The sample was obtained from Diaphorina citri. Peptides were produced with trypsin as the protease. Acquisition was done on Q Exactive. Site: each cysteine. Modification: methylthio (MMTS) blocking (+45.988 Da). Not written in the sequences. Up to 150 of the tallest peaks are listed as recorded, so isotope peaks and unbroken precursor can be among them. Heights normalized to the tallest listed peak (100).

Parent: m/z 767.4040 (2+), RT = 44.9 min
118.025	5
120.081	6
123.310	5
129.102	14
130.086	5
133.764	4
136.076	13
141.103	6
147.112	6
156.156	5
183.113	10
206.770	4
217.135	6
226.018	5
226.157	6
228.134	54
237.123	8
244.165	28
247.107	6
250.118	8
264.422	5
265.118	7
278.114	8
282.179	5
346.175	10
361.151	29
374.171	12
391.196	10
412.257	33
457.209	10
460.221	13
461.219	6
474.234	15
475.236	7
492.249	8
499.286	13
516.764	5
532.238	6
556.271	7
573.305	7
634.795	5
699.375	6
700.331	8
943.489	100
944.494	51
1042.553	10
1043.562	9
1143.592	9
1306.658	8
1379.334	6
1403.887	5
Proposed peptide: INYTVPFEASPAPK
Match confidence: 99%
Elemental formula: C72H108N16O21
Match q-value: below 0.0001
Source protein: Twitchin-like (LOC103512720, A0A1S3D6W1)
Position in protein: 292-305
Protein's organism: Diaphorina citri
Precursor neutral mass: 1532.793 Da
Interpreted peaks:
ion	m/z
y9	943.489
b2	228.134
y9 13C	944.494
y4	412.257
y2	244.165
b4-18	474.234
y1-18	129.102
Imm-Y	136.076
y5	499.286
b3-17	374.171
b3	391.196
y10	1042.553
y10 13C	1043.562
y11	1143.592
internal NY-28	250.118
internal NY	278.114
y12	1306.658
internal YT-28	237.123
b4	492.249
b4-18 13C	475.236
b5-18	573.305
internal YT	265.118
y1	147.112
internal YT-18	247.107
internal PFEAS	532.238
y7	699.375
Imm-F	120.081
y2-18	226.157
y1-17	130.086